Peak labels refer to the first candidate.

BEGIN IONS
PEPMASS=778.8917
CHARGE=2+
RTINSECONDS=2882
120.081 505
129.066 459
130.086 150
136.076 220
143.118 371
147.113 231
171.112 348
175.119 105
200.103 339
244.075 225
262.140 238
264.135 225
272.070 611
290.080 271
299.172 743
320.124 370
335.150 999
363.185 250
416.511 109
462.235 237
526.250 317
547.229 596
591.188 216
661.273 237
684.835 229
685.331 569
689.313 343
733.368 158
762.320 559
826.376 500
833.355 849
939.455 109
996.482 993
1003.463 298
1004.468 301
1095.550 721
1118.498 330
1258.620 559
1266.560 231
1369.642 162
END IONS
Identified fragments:
y1 147.113
y2 262.140
y3 363.185
y4 526.250
y5 689.313
y6 826.376
y7 939.455
y8 996.482
y9 1095.550
y10 1258.620
b2 171.112
b3 299.172
b4 462.235
y1-NH3 130.086
y11-NH3 1369.642
y11-H2O++ 684.835
y11-NH3++ 685.331
a2 143.118
internal-AQ 200.103
imm(Y) 136.076
Potential peptides:
  VAQYVGLHYYTDK [high]
PTMs: none | Elemental formula: C73H105N17O21 | Theoretical neutral mass: 1555.7671 Da | Explained intensity: 50% | Precursor neutral mass: 1555.769 Da | Residues the ladder does not order: V1-A2
Further peaks fit a co-eluting peptide: EC[Carbamidomethyl]FDGLATNPDC[Carbamidomethyl]R (2+), giving y1 175.119, b2 290.080, y2 335.150, y4 547.229, y5 661.273, y6 762.320, y7 833.355, y9 1003.463, y10 1118.498

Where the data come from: Species: Drosophila melanogaster. Experimental condition: material: flight muscle. Protease: trypsin. Measured on Q Exactive HF (HCD).